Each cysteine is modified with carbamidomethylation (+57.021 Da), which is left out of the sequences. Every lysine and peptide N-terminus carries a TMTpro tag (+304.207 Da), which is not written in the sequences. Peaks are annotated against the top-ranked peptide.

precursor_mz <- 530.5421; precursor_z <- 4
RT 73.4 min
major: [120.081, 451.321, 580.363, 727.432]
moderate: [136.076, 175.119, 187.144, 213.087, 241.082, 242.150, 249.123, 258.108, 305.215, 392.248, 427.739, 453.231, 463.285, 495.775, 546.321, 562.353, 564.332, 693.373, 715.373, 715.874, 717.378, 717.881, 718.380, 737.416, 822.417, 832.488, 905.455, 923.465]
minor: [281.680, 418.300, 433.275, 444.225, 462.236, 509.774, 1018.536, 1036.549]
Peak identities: y(1) +K at 451.321 | y(2) +E at 580.363 | y(3) +F at 727.432 | b(1) +S at 392.248 | b(2) +A at 463.285 | b(3) +T at 564.332 | b(4) +E at 693.373 | b(5) +E at 822.417 | b(6) +T at 923.465 | b(7) +L at 1036.549 | y(2)-H2O at 562.353 | y(2)-H2O 2+ at 281.680 | b(3)-H2O at 546.321 | b(6)-H2O at 905.455 | b(7)-H2O at 1018.536 | internal LQ at 242.150 | internal QE at 258.108 | Imm-F at 120.081 | intact tag at 305.215
Rank 1: SATEETLQEVFEK 0.99
Molecular formula: C81[13C]14H153N17[15N]4O32; Monoisotopic mass: 2118.1342 Da; Precursor error: +2.4 ppm; Bonds covered: 10 of 12; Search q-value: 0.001; Source protein: Nucleolin (NCL, P19338); Termini: one end was not made by the enzyme; Order not fixed by the main ion series: Q8-V10

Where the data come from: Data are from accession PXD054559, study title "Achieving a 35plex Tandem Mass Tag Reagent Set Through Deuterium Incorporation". Source organism: Homo sapiens. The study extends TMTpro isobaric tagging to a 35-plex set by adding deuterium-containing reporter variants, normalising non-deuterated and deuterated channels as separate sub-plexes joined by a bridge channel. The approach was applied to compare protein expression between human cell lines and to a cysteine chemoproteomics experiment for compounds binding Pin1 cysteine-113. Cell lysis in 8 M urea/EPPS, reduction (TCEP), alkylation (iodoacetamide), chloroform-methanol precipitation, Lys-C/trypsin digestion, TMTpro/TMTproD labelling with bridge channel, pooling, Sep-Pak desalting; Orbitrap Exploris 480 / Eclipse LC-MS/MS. Cleavage enzyme: trypsin. Fragmentation by HCD.